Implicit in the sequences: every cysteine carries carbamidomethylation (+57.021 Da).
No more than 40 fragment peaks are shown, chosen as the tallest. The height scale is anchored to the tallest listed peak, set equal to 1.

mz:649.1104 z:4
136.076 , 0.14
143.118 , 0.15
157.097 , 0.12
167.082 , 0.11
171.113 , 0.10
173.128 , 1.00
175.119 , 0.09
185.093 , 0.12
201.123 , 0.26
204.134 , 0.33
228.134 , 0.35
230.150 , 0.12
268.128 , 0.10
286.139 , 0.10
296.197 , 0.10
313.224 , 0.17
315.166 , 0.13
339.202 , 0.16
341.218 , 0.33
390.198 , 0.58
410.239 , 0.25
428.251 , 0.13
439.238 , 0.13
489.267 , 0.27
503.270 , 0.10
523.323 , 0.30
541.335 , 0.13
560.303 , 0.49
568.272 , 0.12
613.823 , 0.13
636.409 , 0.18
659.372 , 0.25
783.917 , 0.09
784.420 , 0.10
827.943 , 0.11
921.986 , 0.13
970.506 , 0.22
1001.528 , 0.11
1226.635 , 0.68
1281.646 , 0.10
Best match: TVGGILLPSTAQTKPQGGEVVAVGEGK
Reliability: 0.99
Mods: none | Chemical formula: C113H193N31O38 | Calculated monoisotopic mass: 2592.4123 Da | Explained intensity: 89% | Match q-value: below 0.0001 | Taxon: Cajanus cajan | Order not fixed by the main ion series: T1-V2, S9-T10, A11-K14, P15-Q16, G17-V20, G24-E25, G26-K27
Interpreted peaks: 173.128 = a2, 1226.635 = y13, 390.198 = y4, 560.303 = y6, 228.134 = internal GGI, 204.134 = y2, 341.218 = internal GGIL, 523.323 = b6-H2O, 489.267 = y5, 201.123 = b2, 659.372 = y7, 410.239 = b5-H2O, 970.506 = y20++, 636.409 = b7-H2O, 143.118 = internal GI-CO, 315.166 = b4, 428.251 = b5, 541.335 = b6, 921.986 = y19++, 613.823 = y13++, 185.093 = internal PS, 157.097 = internal VG, 568.272 = internal PQGGEV, 230.150 = a3, 1001.528 = y11, 827.943 = y17++, 167.082 = internal PS-H2O, 286.139 = internal PST, 784.420 = y16-NH3++ M+1, 171.113 = internal GI, 268.128 = internal PST-H2O, 783.917 = y16-NH3++

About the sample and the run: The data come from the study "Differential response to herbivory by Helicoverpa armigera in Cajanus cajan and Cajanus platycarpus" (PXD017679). Organism(s): Cajanus cajan. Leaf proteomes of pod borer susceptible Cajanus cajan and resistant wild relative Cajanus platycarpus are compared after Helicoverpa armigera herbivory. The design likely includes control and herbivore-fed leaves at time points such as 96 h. Sample details: material: leaf. The peptides come from proteins digested with trypsin. Analysis was carried out on Q Exactive HF.